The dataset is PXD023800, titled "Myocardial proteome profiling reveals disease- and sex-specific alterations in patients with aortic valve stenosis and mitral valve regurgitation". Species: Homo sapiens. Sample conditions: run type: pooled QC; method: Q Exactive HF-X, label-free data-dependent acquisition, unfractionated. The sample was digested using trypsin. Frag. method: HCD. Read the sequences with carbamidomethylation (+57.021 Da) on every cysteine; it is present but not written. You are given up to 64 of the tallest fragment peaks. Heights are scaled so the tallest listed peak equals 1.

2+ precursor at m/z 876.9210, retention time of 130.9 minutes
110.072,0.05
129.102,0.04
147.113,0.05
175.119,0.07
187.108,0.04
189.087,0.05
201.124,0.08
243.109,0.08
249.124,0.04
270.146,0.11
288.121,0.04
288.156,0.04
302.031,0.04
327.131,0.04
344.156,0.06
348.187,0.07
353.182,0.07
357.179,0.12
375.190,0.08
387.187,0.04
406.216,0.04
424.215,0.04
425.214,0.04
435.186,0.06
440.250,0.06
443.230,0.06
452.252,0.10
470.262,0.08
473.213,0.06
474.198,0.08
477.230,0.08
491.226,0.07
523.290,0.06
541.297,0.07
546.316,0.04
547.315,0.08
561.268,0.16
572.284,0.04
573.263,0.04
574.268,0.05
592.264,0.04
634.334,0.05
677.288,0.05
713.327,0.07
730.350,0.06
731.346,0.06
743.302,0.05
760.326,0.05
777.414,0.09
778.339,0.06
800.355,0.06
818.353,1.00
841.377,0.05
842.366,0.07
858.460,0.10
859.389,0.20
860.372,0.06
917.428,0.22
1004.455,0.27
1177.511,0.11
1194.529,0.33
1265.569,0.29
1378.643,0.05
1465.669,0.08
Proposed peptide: TSVSLAW(kyn)SVPEDEGGSK (0.90)
Modified residues: oxidation to kynurenine on W7
Elemental formula: C74H117N19O30
Precursor error: +3.5 ppm
Matched intensity: 55%
Cleavages seen: 12 of 16
From protein: Titin (TTN, Q8WZ42)
Protein positions: 30974-30990
Species: Homo sapiens
Neutral mass: 1751.827 Da
Order not fixed by the main ion series: T1-S2, P10-E11, G14-S16
Peak annotations:
110.072,0.05 "?"
129.102,0.04 "y1-H2O"
147.113,0.05 "y1"
175.119,0.07 "?"
187.108,0.04 "internal SV"
189.087,0.05 "b2"
201.124,0.08 "internal SL"
243.109,0.08 "?"
249.124,0.04 "?"
270.146,0.11 "b3-H2O"
288.121,0.04 "?"
288.156,0.04 "b3"
302.031,0.04 "?"
327.131,0.04 "?"
344.156,0.06 "?"
348.187,0.07 "y4"
353.182,0.07 "?"
357.179,0.12 "b4-H2O"
375.190,0.08 "b4"
387.187,0.04 "?"
406.216,0.04 "?"
424.215,0.04 "?"
425.214,0.04 "?"
435.186,0.06 "?"
440.250,0.06 "?"
443.230,0.06 "?"
452.252,0.10 "?"
470.262,0.08 "b5-H2O"
473.213,0.06 "?"
474.198,0.08 "?"
477.230,0.08 "y5"
491.226,0.07 "?"
523.290,0.06 "?"
541.297,0.07 "b6-H2O"
546.316,0.04 "?"
547.315,0.08 "?"
561.268,0.16 "?"
572.284,0.04 "?"
573.263,0.04 "?"
574.268,0.05 "?"
592.264,0.04 "y6"
634.334,0.05 "?"
677.288,0.05 "?"
713.327,0.07 "?"
730.350,0.06 "?"
731.346,0.06 "?"
743.302,0.05 "?"
760.326,0.05 "?"
777.414,0.09 "?"
778.339,0.06 "?"
800.355,0.06 "?"
818.353,1.00 "y8"
841.377,0.05 "?"
842.366,0.07 "?"
858.460,0.10 "?"
859.389,0.20 "?"
860.372,0.06 "?"
917.428,0.22 "y9"
1004.455,0.27 "y10"
1177.511,0.11 "y11-NH3"
1194.529,0.33 "y11"
1265.569,0.29 "y12"
1378.643,0.05 "y13"
1465.669,0.08 "y14"